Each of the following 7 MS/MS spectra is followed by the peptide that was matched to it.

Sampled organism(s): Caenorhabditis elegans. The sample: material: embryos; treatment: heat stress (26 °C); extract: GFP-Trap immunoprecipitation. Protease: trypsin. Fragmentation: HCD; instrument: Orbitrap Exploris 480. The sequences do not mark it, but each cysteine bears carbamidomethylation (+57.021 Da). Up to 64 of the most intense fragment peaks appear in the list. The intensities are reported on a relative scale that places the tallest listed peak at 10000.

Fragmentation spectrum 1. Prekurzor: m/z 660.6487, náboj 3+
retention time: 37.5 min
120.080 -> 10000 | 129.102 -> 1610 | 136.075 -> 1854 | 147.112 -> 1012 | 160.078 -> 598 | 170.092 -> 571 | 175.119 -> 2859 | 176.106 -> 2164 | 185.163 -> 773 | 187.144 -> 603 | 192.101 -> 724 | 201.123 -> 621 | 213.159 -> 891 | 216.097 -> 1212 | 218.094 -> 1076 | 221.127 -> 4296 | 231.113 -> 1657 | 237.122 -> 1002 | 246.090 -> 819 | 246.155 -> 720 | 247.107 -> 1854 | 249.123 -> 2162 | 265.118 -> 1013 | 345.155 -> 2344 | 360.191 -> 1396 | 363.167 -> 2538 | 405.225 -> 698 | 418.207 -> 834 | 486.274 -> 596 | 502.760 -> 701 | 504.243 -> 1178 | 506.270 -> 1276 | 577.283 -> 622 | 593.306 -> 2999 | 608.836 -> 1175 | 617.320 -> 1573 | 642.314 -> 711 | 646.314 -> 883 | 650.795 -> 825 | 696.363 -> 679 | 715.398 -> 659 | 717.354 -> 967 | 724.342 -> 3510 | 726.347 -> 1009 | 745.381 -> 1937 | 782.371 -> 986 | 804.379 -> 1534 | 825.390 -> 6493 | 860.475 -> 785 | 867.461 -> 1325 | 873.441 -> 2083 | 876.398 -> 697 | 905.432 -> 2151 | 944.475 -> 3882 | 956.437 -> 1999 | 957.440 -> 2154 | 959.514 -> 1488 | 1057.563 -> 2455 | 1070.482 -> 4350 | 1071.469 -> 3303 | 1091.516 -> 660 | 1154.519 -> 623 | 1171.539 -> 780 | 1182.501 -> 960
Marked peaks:
ion	m/z
y1	175.119
b2	216.097
y9++	502.760
y5	646.314
y6	717.354
y7	804.379
y8	905.432
y10	1091.516
Peptide matches:
1. SQM[Oxidation]LNDLASVTSAQDVER (confidence 90%)
Matched intensity: 10%
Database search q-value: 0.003
Protein's organism: Caenorhabditis elegans

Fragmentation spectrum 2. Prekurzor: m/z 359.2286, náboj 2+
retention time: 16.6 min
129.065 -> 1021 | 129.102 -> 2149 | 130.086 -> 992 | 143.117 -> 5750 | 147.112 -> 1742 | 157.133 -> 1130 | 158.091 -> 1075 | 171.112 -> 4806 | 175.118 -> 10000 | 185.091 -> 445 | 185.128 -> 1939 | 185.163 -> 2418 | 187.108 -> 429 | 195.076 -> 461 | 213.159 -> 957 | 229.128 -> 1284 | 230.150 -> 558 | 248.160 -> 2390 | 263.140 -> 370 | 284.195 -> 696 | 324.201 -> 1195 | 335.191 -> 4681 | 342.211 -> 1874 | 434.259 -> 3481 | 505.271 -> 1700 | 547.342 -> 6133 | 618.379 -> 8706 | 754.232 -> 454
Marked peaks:
ion	m/z
y1-H2O	129.102
y1-NH3	130.086
a2	143.117
y1	147.112
internal AI-CO	157.133
b2	171.112
internal AI	185.128
internal IV-CO	185.163
internal VS	187.108
internal IV	213.159
y2-H2O	230.150
y2	248.160
b3	284.195
y3	335.191
y4	434.259
y5	547.342
y6	618.379
Peptide matches:
1. VAIVSTK (confidence 99%)
Matched intensity: 71%
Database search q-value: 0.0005
Protein's organism: Caenorhabditis elegans

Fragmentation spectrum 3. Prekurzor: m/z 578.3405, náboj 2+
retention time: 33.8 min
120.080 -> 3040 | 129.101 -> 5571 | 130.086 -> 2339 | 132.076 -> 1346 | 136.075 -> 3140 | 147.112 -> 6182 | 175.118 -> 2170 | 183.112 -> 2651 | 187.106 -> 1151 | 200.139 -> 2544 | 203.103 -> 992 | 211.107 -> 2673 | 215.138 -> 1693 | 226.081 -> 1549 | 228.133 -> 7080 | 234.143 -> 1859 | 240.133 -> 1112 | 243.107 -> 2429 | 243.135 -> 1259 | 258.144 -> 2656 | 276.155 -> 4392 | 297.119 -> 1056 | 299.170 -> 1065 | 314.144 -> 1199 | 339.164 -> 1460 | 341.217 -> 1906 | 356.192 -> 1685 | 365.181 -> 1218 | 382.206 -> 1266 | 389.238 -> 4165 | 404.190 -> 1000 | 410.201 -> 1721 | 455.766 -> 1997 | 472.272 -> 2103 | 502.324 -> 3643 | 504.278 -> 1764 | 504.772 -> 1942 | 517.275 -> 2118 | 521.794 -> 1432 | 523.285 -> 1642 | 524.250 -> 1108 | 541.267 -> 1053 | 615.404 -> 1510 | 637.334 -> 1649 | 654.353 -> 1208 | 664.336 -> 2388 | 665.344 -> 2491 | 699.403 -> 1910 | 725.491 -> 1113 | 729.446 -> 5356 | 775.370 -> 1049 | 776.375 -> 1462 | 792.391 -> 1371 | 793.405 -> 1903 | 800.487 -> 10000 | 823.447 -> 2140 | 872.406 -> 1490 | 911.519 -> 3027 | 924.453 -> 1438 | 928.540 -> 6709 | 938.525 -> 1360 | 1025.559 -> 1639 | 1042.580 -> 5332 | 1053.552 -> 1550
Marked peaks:
ion	m/z
y1-H2O	129.101
y1-NH3	130.086
y1	147.112
a2	200.139
b2-NH3	211.107
internal IE-CO	215.138
b2	228.133
internal NQ	243.107
internal IE	243.135
y2-H2O	258.144
y2	276.155
internal ANL	299.170
internal NQA	314.144
b3-NH3	339.164
internal NLL	341.217
b3	356.192
y3	389.238
b4-NH3	410.201
y8-H2O++	455.766
y4	502.324
y9++	521.794
b5-NH3	524.250
b5	541.267
y5	615.404
b6-NH3	637.334
b6	654.353
y6	729.446
y7	800.487
y8-NH3	911.519
y8	928.540
y9-NH3	1025.559
y9	1042.580
Peptide matches:
1. INQANLLIEK (confidence 99%)
Matched intensity: 64%
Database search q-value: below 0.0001
Protein's organism: Caenorhabditis elegans

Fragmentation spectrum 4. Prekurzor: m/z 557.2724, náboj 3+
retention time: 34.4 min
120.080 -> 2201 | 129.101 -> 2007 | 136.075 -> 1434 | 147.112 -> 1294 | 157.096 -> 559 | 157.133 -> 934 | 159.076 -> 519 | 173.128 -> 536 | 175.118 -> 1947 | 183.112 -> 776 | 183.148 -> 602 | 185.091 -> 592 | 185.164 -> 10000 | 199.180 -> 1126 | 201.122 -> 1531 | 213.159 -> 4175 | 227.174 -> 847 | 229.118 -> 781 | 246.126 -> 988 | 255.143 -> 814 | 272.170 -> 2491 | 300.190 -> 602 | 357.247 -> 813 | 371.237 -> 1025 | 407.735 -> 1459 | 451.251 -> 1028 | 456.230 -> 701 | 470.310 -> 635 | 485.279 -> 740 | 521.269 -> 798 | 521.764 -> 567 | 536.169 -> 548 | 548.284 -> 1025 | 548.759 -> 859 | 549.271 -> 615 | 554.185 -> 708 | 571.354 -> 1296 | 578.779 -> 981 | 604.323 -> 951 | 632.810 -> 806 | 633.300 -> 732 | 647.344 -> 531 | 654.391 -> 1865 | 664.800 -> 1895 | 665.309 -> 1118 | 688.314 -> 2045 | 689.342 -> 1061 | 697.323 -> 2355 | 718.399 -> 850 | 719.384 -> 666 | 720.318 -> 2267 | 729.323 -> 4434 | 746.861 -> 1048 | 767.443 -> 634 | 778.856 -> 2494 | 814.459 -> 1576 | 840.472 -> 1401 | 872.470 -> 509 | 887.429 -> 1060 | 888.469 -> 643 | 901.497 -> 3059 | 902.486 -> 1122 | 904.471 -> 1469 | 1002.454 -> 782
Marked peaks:
ion	m/z
internal TV-CO	173.128
y1	175.118
internal TV-H2O	183.112
a2	185.164
internal TV	201.122
b2	213.159
internal VE	229.118
y2-NH3	255.143
y2	272.170
internal TVV	300.190
y3	371.237
y4	470.310
y8++	521.269
y5	571.354
y9++	578.779
y6-CH4SO	654.391
y11++	664.800
y12-CH4SO++	697.323
y6	718.399
y12-H2O++	720.318
y12++	729.323
y13-CH4SO++	746.861
y13++	778.856
y7-CH4SO	840.472
y7-NH3	887.429
y7	904.471
Peptide matches:
1. IVEGDDHWM[Oxidation]TVVPR (confidence 99%)
Matched intensity: 56%
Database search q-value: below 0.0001
Protein's organism: Caenorhabditis elegans

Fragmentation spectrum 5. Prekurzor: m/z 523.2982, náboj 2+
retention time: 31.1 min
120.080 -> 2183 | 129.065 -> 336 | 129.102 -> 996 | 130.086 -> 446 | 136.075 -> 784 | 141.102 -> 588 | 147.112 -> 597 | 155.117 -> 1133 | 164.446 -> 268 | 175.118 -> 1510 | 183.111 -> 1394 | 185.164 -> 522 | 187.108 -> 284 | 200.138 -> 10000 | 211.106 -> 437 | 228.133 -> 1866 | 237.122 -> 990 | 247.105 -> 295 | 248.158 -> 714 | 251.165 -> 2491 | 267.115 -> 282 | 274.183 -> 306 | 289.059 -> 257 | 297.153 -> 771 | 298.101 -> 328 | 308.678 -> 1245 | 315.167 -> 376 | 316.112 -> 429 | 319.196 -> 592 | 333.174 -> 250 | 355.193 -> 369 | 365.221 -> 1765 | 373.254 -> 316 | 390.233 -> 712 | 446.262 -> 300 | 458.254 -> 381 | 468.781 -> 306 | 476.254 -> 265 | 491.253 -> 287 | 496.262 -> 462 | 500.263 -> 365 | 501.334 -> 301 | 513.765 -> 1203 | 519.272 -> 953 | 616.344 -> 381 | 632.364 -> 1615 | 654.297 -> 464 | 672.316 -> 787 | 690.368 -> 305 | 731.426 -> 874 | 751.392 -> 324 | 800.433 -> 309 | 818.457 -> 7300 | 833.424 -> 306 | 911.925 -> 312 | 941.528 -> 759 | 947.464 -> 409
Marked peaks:
ion	m/z
y1-H2O	129.102
y1-NH3	130.086
y1	147.112
internal SV	187.108
a2	200.138
b2-NH3	211.106
b2	228.133
y2	248.158
b3-H2O	297.153
b3	315.167
y3	319.196
y4	390.233
y5	519.272
y6	632.364
y7	731.426
y8	818.457
Peptide matches:
1. NISVIEAATK (confidence 99%)
Matched intensity: 52%
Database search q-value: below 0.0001
Protein's organism: Caenorhabditis elegans

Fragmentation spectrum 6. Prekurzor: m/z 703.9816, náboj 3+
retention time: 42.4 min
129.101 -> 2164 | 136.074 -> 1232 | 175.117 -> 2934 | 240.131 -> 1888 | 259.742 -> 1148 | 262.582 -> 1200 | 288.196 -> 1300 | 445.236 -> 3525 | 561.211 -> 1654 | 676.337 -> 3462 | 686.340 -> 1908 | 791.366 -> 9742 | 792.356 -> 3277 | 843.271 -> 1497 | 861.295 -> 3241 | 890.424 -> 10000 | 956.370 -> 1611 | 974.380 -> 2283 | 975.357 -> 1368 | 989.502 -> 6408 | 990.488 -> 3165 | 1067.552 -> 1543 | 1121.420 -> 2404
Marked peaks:
ion	m/z
y1	175.117
b2-H2O	240.131
y2	288.196
b9++	561.211
y5	676.337
y6	791.366
b7	861.295
y7	890.424
b8-H2O	956.370
b8	974.380
y8	989.502
b9	1121.420
Peptide matches:
1. EKEEDDDIM[Oxidation]VVDDCLLR (confidence 90%)
Matched intensity: 68%
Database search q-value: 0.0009
Protein's organism: Caenorhabditis elegans

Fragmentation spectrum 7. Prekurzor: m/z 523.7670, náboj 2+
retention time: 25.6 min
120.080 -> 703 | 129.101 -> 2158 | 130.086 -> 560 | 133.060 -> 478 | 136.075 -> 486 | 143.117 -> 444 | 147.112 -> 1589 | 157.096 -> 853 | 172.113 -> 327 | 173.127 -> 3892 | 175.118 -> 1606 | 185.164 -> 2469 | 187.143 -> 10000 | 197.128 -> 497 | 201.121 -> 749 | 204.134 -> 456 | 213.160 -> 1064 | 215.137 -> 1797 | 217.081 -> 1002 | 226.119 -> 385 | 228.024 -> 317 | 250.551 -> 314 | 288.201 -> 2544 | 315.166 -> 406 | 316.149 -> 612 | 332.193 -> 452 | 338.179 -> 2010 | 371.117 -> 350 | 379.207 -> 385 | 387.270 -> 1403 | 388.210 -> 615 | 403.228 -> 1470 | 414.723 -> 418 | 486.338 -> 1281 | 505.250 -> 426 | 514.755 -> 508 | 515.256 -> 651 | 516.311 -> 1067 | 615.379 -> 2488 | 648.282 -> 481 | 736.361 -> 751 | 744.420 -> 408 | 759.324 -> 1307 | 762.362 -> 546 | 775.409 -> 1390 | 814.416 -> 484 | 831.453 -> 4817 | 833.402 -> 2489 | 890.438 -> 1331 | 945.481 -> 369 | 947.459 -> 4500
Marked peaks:
ion	m/z
a2	129.101
b2	157.096
y1	175.118
y2	288.201
y6-H2O++	379.207
y3	387.270
y6++	388.210
y4	486.338
p-H2O++	514.755
p-NH3++	515.256
y5	615.379
b7	759.324
y6	775.409
y7	890.438
y8	947.459
Peptide matches:
1. VGDCEVVLR (confidence 99%)
Matched intensity: 34%
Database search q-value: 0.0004
Protein's organism: Caenorhabditis elegans